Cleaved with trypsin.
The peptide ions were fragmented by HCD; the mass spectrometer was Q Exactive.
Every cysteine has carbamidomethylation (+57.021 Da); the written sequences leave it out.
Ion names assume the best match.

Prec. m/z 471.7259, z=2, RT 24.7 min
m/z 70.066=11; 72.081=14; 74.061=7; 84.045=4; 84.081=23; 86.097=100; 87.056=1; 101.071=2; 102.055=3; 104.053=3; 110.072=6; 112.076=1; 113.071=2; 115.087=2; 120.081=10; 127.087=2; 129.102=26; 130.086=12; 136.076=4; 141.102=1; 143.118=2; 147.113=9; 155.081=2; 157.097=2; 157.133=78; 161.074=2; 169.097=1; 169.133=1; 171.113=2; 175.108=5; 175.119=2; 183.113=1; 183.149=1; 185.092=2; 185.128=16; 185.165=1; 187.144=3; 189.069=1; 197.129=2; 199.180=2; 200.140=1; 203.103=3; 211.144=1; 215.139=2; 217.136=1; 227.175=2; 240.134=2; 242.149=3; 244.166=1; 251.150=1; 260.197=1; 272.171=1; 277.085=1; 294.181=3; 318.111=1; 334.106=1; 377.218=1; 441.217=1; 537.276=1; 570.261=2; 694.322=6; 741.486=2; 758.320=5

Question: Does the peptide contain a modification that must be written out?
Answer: Yes - oxidation on M6.

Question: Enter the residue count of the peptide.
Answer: Residues: 8.

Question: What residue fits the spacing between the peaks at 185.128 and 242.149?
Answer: The spacing of 57.021 matches glycine (G), whose residue mass is 57.021.

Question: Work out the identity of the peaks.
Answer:
147.113	y1 +K
294.181	y2 +F
441.217	y3 +M(+15.99)
570.261	y4 +E
758.320	y6 +GM
185.128	b2 +AL
242.149	b3 +G
129.102	y1-H2O
130.086	y1-NH3
377.218	y3-CH4SO
694.322	y6-CH4SO
157.133	a2
143.118	internal-LG-CO
161.074	internal-GM-CO
171.113	internal-LG
189.069	internal-GM
277.085	internal-EM(+15.99)
318.111	internal-GME
84.045	imm(E-H2O)
84.081	imm(K-NH3)
86.097	imm(L/I)
102.055	imm(E)
104.053	imm(M)
120.081	imm(F)

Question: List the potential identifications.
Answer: ALGMEM(+15.99)FK
Match probability: 0.98

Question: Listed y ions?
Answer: y1, y2, y3, y4 and y6.

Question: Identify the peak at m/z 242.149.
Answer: The annotation at m/z 242.149 is b3, which stands for the first 3 residues (ALG), charge 1+.

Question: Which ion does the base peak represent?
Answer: Peak m/z 86.097 -> imm(L/I): the immonium ion of leucine or isoleucine.